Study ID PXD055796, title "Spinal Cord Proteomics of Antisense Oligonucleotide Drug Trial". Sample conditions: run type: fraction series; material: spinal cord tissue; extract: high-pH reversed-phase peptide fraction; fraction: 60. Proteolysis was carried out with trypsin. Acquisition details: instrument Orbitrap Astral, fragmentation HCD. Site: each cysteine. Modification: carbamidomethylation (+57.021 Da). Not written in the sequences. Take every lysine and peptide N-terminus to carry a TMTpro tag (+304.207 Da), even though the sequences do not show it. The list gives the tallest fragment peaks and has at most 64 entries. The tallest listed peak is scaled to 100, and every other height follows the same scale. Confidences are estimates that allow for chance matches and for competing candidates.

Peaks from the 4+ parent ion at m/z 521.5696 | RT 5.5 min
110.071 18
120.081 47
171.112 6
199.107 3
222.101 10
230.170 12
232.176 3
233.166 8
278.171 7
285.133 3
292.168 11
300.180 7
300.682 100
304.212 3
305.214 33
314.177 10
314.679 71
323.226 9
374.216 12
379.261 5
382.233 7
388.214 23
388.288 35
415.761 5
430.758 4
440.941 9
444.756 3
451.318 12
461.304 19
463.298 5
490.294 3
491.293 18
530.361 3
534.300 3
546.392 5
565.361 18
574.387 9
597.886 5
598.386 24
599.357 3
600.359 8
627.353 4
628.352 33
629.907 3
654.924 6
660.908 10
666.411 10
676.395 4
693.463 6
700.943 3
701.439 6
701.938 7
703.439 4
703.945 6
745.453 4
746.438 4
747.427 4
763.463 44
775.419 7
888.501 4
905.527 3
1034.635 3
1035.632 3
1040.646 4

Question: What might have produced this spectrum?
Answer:
1. WHFIKPTNK (prob. 0.99)

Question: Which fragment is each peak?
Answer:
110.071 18 imm H
120.081 47 imm F
171.112 6 internal PT-CO
199.107 3 internal PT
222.101 10 ?
230.170 12 ?
232.176 3 ?
233.166 8 ?
278.171 7 ?
285.133 3 internal HF
292.168 11 ?
300.180 7 ?
300.682 100 ?
304.212 3 ?
305.214 33 whole tag
314.177 10 ?
314.679 71 b_2(2+)
323.226 9 ?
374.216 12 ?
379.261 5 ?
382.233 7 y_4(2+)
388.214 23 b_3(2+)
388.288 35 ?
415.761 5 ?
430.758 4 ?
440.941 9 b_5(3+)
444.756 3 b_4(2+)
451.318 12 y_1
461.304 19 ?
463.298 5 a_1
490.294 3 ?
491.293 18 b_1
530.361 3 internal KP
534.300 3 ?
546.392 5 internal IK
565.361 18 y_2
574.387 9 ?
597.886 5 ?
598.386 24 y_5(2+)
599.357 3 ?
600.359 8 a_2
627.353 4 ?
628.352 33 b_2
629.907 3 ?
654.924 6 y_6(2+)
660.908 10 b_5(2+)
666.411 10 y_3
676.395 4 ?
693.463 6 internal FIK
700.943 3 ?
701.439 6 ?
701.938 7 ?
703.439 4 ?
703.945 6 ?
745.453 4 y_4-H2O
746.438 4 y_4-NH3
747.427 4 a_3
763.463 44 y_4
775.419 7 b_3
888.501 4 b_4
905.527 3 ?
1034.635 3 ?
1035.632 3 ?
1040.646 4 ?

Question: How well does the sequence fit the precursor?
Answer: Error in ppm: -3.2 (calculated m/z 521.5713).

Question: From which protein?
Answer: RELT-like protein 1 (RELL1, Q8IUW5), residues 200 to 208.